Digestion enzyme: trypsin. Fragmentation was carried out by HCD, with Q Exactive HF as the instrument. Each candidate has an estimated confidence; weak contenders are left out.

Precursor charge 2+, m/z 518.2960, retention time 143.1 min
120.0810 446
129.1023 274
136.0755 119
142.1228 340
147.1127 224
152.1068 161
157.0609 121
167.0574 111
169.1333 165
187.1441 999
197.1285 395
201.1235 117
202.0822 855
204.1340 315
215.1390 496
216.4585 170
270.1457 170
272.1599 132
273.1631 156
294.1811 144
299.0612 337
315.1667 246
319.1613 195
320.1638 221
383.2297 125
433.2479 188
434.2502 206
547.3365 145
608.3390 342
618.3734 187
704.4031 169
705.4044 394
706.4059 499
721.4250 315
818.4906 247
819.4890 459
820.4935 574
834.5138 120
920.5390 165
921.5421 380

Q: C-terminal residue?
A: The residue is lysine (K).

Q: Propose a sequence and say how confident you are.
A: SNIISNLFK
Assignment confidence: secure
Not ruled out: none close

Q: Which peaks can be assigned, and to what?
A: 202.0822 b2; 120.0810 immonium F; 608.3390 y5; 721.4250 y6; 129.1023 y1-H2O; 315.1667 b3; 147.1127 y1; 704.4031 y6-NH3; 294.1811 y2; 834.5138 y7